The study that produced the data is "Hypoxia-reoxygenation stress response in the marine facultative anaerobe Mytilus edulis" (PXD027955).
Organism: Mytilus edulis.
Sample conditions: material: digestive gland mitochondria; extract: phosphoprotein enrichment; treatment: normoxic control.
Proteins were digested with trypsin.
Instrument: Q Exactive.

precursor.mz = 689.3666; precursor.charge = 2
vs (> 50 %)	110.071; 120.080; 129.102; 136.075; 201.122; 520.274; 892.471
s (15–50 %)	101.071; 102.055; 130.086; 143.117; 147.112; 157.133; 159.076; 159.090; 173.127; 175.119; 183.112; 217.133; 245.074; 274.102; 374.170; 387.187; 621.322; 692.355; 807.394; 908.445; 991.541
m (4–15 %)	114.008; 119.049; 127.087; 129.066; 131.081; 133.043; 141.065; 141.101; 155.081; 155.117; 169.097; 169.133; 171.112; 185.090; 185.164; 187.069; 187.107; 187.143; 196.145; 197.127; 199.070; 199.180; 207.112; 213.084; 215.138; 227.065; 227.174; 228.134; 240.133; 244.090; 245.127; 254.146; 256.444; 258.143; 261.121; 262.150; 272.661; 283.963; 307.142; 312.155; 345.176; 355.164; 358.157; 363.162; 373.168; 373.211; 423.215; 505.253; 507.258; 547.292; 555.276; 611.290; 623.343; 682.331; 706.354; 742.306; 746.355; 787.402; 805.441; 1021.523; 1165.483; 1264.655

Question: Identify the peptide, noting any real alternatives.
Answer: LSADVSIATPFEK
Estimated confidence: very strong

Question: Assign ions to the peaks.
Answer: E immonium = 102.055; F immonium = 120.080; y1-H2O = 129.102; y1-NH3 = 130.086; y1 = 147.112; a2 = 173.127; b2-H2O = 183.112; b2 = 201.122; b3-H2O = 254.146; y2-H2O = 258.143; internal-SAD = 274.102; internal-SADV = 373.168; internal-PFE = 374.170; b4 = 387.187; y4 = 520.274; b6-H2O = 555.276; y5 = 621.322; y6 = 692.355; y7 = 805.441; y8 = 892.471; y9 = 991.541

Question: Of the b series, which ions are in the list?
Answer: b2 and b4.

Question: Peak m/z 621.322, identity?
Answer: The peak at m/z 621.322 is assigned to y5, which represents the last 5 residues (TPFEK), charge 1+.

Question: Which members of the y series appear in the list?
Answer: y1, y4, y5, y6, y7, y8 and y9.